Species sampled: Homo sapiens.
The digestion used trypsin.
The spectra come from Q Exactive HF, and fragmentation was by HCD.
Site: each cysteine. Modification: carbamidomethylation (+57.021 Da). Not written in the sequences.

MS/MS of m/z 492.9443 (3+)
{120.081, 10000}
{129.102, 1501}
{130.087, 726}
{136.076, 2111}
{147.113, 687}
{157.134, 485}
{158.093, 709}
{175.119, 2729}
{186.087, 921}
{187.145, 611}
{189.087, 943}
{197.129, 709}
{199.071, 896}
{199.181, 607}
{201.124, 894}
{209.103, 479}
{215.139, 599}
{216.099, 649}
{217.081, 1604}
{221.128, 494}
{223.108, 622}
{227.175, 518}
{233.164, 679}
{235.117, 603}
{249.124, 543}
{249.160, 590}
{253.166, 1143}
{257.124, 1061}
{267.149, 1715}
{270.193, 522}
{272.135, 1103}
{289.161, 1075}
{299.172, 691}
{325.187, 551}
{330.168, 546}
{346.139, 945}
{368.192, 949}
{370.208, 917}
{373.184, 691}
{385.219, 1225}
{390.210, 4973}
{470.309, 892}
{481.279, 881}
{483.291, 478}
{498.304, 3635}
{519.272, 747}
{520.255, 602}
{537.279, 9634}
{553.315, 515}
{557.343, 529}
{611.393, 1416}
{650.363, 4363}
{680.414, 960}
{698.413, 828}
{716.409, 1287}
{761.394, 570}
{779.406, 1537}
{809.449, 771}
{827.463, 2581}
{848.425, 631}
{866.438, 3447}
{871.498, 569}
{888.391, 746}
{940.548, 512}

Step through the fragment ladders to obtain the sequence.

The precursor sits at m/z 492.9443 with charge 3+, so the neutral mass is 1475.811 Da.

Stepping through the y ions from the C-terminus, beginning from water plus a proton (19.018):
y1 175.119: +156.101 = R
y2 289.161: +114.042 = N
y3 390.210: +101.049 = T
y4 537.279: +147.069 = F
y5 650.363: +113.084 = L/I
y6 779.406: +129.043 = E
y7 866.438: +87.032 = S
The last y ion falls 610.38 short of MH+, which corresponds to residues left unassigned

b series, N-terminal end first, starting from the mass of a proton (1.007):
b? 385.219: +384.212 = residues left unassigned
b? 498.304: +113.085 = L/I
b? 611.393: +113.089 = L/I
b? 827.463: +216.070 = maybe D + T, or E + S; order not shown
b? 940.548: +113.085 = L/I

Reading, N- to C-terminus: [gap 384.212]LLSELFTNR (unresolved stretches are given as masses). Each L may be isoleucine.

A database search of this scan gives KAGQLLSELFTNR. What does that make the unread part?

The gap of 384.212 is KAGQ, calculated 384.212.
Its calculated mass is 1475.810 Da, and the precursor gives 1475.811.

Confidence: 90%
Lower-ranked matches: KAGQLISELFTNR, probability 5%
Fragment assignments for the leading candidate:
m/z 120.081: b3-H2O^2
m/z 158.093: y1-NH3
m/z 175.119: y1
m/z 186.087: int(GQ)
m/z 189.087: int(SE-CO)
m/z 199.071: int(SE-H2O)
m/z 199.181: int(LL-CO)
m/z 201.124: int(LS)
m/z 216.099: int(TN)
m/z 217.081: int(SE)
m/z 221.128: int(FT-CO)
m/z 227.175: int(LL)
m/z 249.124: int(FT)
m/z 257.124: int(AGQ)
m/z 272.135: y2-NH3
m/z 289.161: y2
m/z 299.172: int(GQL)
m/z 330.168: int(LSE)
m/z 368.192: b4-NH3
m/z 370.208: int(AGQL)
m/z 373.184: y3-NH3
m/z 385.219: b4
m/z 390.210: y3
m/z 470.309: a5
m/z 481.279: b5-NH3
m/z 498.304: b5
m/z 519.272: y4-H2O
m/z 520.255: y4-NH3
m/z 537.279: y4
m/z 611.393: b6
m/z 650.363: y5
m/z 680.414: b7-H2O
m/z 761.394: y6-H2O
m/z 779.406: y6
m/z 809.449: b8-H2O
m/z 827.463: b8
m/z 848.425: y7-H2O
m/z 866.438: y7
m/z 940.548: b9